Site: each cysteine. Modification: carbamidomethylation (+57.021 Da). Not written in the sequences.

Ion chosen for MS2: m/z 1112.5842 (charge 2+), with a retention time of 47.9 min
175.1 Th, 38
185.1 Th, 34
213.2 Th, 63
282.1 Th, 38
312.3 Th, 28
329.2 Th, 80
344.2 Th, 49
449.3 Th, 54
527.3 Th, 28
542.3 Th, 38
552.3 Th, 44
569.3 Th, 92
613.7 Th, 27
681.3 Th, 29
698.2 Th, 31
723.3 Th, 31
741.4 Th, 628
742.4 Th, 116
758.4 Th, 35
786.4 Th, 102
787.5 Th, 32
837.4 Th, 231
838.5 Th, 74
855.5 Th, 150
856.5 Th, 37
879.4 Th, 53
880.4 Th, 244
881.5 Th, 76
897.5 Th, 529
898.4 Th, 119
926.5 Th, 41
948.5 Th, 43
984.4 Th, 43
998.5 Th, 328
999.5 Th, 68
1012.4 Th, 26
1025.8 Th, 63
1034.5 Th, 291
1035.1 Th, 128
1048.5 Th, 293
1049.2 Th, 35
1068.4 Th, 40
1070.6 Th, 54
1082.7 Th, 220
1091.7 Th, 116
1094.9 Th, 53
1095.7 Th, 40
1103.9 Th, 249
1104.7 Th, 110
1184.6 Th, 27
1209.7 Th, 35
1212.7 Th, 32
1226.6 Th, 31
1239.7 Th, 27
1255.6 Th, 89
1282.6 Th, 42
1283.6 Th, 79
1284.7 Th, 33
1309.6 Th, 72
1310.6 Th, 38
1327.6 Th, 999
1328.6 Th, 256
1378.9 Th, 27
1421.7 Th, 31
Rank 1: VLMATNRPDTLDPALMRPGR
Match probability: 0.90
Modifications: none
Calculated monoisotopic mass: 2223.1616 Da
Mass error: -3.5 ppm
Bonds covered: 8 of 19
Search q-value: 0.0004
Protein match: 26S proteasome regulatory subunit 7 (PSMC2, P35998)
Location: 317-336
Measured neutral mass: 2223.154 Da
Order not fixed by the main ion series: V1-L2, A4-R7, P8-D9, T10-L11, P13-R17, P18-G19
Fragment ions: 175.1 [y1+]; 329.2 [y3+]; 897.5 [y8+]; 1012.4 [y9+]; 1226.6 [y11+]; 213.2 [b2+]; 344.2 [b3+]; 786.4 [b7+]; 998.5 [b9+]; 1212.7 [b11+]; 1327.6 [b12+]; 879.4 [y8-H2O+]; 880.4 [y8-NH3+]; 1209.7 [y11-NH3+]; 1421.7 [y13-NH3+]; 1309.6 [b12-H2O+]; 185.1 [a2+]; 758.4 [a7+]; 855.5 [a8+]; 787.5 [b7+ iso1]; 881.5 [y8-NH3+ iso1]; 898.4 [y8+ iso1]; 999.5 [b9+ iso1]; 1328.6 [b12+ iso1]

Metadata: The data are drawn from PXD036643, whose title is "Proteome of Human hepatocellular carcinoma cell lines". Derived from Homo sapiens. Experimental condition: run type: fraction series; strain: HCCLM3; material: cultured cells; health: hepatocellular carcinoma; medium: DMEM with 10% fetal bovine serum; extract: whole-cell lysate tryptic peptides, high-pH reversed-phase fractionated; fraction: 6. The proteins had been digested by trypsin. Fragmentation was carried out by HCD, with Q Exactive HF as the instrument. Fragments were measured at unit resolution, so match them within 0.5 m/z.